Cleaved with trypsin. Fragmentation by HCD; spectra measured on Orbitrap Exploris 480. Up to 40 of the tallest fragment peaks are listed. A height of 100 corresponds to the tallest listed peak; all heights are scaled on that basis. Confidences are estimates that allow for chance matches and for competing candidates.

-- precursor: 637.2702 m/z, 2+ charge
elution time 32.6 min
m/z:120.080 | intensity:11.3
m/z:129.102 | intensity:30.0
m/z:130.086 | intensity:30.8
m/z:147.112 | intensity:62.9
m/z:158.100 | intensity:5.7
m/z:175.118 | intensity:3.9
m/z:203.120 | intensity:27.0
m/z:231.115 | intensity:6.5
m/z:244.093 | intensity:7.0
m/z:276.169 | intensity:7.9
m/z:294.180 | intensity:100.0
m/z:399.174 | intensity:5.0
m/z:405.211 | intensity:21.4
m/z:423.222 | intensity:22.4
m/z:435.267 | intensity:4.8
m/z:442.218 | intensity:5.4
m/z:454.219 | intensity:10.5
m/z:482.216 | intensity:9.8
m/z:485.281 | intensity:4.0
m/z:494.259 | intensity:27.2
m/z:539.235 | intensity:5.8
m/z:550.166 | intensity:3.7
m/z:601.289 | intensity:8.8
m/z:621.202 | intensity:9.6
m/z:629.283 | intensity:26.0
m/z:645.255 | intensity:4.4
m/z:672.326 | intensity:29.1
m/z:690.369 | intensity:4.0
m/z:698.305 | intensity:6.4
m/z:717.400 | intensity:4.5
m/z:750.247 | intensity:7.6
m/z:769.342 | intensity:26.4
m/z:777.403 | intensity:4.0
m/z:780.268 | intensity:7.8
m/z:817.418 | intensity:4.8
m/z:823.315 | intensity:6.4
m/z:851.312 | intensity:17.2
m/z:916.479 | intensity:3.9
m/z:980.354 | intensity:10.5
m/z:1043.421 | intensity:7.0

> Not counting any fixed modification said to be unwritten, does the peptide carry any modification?
Yes. Modification(s): trioxidation on C6.

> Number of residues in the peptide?
Its length is 10 residues.

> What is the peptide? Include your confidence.
#1 MVNHFC[Trioxidation]AEFK [90%]

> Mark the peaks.
120.080 (Imm-F), 129.102 (y1-18), 130.086 (y1-17), 147.112 (y1), 203.120 (a2), 231.115 (b2), 276.169 (y2-18), 294.180 (y2), 399.174 (int. NHF), 405.211 (y3-18), 423.222 (y3), 454.219 (a4), 482.216 (b4), 494.259 (y4), 550.166 (int. NHFC[Trioxidation]), 601.289 (a5), 629.283 (b5), 645.255 (y5), 823.315 (a7), 851.312 (b7), 980.354 (b8), 1043.421 (y8)

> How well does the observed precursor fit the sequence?
We calculate m/z 637.2706, so the error is -0.7 ppm.

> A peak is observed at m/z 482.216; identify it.
The ion b4 accounts for m/z 482.216: the first 4 residues (MVNH), charge 1+.

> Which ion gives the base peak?
Peak m/z 294.180 -> y2: the last 2 residues (FK), charge 1+.

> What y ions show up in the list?
y1, y2, y3, y4, y5 and y8.